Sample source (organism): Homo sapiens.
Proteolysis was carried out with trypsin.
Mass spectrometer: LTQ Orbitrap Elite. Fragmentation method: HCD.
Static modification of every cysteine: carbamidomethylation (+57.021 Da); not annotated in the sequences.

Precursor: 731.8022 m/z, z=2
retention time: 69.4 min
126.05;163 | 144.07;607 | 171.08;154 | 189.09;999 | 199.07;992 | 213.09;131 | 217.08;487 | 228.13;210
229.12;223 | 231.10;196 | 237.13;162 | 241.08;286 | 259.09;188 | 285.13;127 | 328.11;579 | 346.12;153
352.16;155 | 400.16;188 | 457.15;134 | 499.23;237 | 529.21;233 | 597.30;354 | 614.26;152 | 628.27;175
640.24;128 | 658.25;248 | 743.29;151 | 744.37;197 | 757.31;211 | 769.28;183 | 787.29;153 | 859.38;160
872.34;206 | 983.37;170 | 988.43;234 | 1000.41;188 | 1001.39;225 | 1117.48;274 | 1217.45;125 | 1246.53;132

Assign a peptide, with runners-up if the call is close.
DTEEEDFHVDQV (prob. 99%)

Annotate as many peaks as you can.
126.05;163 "n/a" | 144.07;607 "n/a" | 171.08;154 "n/a" | 189.09;999 "a2" | 199.07;992 "b2-H2O" | 213.09;131 "int. TE-H2O" | 217.08;487 "b2" | 228.13;210 "y2-H2O"
229.12;223 "y2-NH3" | 231.10;196 "int. TE" | 237.13;162 "int. HV" | 241.08;286 "int. EE-H2O" | 259.09;188 "int. EE" | 285.13;127 "int. FH" | 328.11;579 "b3-H2O" | 346.12;153 "b3"
352.16;155 "int. HVD" | 400.16;188 "int. DFH" | 457.15;134 "b4-H2O" | 499.23;237 "int. DFHV" | 529.21;233 "int. EDFH" | 597.30;354 "y5" | 614.26;152 "n/a" | 628.27;175 "n/a"
640.24;128 "n/a" | 658.25;248 "n/a" | 743.29;151 "n/a" | 744.37;197 "y6" | 757.31;211 "n/a" | 769.28;183 "n/a" | 787.29;153 "n/a" | 859.38;160 "n/a"
872.34;206 "n/a" | 983.37;170 "n/a" | 988.43;234 "y8" | 1000.41;188 "n/a" | 1001.39;225 "n/a" | 1117.48;274 "y9" | 1217.45;125 "b10" | 1246.53;132 "y10"

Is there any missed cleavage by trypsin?
No.

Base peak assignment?
What appears at m/z 189.09 is a2, namely the first 2 residues (DT), charge 1+, minus CO.